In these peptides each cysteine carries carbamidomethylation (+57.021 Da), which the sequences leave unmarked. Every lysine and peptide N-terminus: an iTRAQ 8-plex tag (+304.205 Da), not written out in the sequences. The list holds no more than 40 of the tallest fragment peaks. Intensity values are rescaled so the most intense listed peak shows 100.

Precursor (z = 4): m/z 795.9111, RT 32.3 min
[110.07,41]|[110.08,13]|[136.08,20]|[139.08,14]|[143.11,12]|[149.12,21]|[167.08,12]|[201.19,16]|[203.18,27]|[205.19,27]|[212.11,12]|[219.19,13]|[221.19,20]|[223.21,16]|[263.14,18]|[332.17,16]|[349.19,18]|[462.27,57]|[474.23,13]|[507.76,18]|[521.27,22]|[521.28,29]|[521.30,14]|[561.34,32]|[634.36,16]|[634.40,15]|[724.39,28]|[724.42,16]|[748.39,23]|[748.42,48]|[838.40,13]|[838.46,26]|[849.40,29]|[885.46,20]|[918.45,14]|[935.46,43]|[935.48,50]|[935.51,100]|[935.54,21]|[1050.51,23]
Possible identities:
- TDLNHENLKGGDDLDPNYVLSSR 0.99
Modified residues: only the fixed ones
Matched intensity: 43%
Source protein: Creatine kinase M-type (CKB, A0ABI7XVN2)
Location: 154-176
Taxon: Felis catus
Ion assignments:
[110.07,41] "Imm-H"|[110.08,13] "?"|[136.08,20] "Imm-Y"|[139.08,14] "?"|[143.11,12] "?"|[149.12,21] "?"|[167.08,12] "?"|[201.19,16] "?"|[203.18,27] "?"|[205.19,27] "?"|[212.11,12] "?"|[219.19,13] "?"|[221.19,20] "?"|[223.21,16] "?"|[263.14,18] "?"|[332.17,16] "?"|[349.19,18] "y_3"|[462.27,57] "y_4"|[474.23,13] "internal-PNYV"|[507.76,18] "b_6 2+"|[521.27,22] "?"|[521.28,29] "b_2"|[521.30,14] "?"|[561.34,32] "y_5"|[634.36,16] "b_3"|[634.40,15] "?"|[724.39,28] "y_6"|[724.42,16] "?"|[748.39,23] "?"|[748.42,48] "b_4"|[838.40,13] "?"|[838.46,26] "?"|[849.40,29] "?"|[885.46,20] "b_5"|[918.45,14] "y_8-NH3"|[935.46,43] "?"|[935.48,50] "y_8"|[935.51,100] "?"|[935.54,21] "?"|[1050.51,23] "y_9"

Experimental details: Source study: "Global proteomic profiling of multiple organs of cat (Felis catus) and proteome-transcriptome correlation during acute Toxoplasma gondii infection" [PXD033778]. Species sampled: Felis catus. Sample details: time: 7 days post-infection. Digestion of the proteins employed trypsin. For these measurements the instrument was TripleTOF 5600.